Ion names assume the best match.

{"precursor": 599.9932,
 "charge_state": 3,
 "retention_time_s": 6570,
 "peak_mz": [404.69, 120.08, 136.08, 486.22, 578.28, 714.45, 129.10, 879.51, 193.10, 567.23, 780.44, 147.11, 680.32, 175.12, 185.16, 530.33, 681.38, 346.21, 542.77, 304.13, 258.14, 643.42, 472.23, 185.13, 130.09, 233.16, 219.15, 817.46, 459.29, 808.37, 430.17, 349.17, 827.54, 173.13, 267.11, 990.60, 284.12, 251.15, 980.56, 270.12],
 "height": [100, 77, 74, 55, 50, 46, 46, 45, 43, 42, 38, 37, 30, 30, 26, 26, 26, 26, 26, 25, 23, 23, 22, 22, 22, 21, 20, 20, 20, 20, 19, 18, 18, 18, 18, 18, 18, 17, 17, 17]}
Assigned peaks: 147.11 [y1+] | 346.21 [y3+] | 459.29 [y4+] | 530.33 [y5+] | 643.42 [y6+] | 714.45 [y7+] | 827.54 [y8+] | 990.60 [y9+] | 267.11 [b2+] | 430.17 [b3+] | 567.23 [b4+] | 284.12 [b4++] | 680.32 [b5+] | 808.37 [b6+] | 404.69 [b6++] | 486.22 [b7++] | 542.77 [b8++] | 578.28 [b9++] | 129.10 [y1-H2O+] | 130.09 [y1-NH3+] | 258.14 [y2-NH3+] | 185.13 [internal LA] | 251.15 [internal HL] | 136.08 [imm. Y]
Suggested sequence: HEYHLQYLALALAQK, very strong, 99%
Mods: none | Mass error: +0.2 ppm | Backbone bonds with an ion: 12 of 14 | Measured neutral mass: 1796.958 Da | Stretches of unproven order: H1-E2, A13-Q14

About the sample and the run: Origin (species): Homo sapiens. Conditions of this sample: run type: fraction series; strain: HEK293; material: cells; dose: 250 µg peptide; fraction: 06. Protease: trypsin. Frag. method: HCD.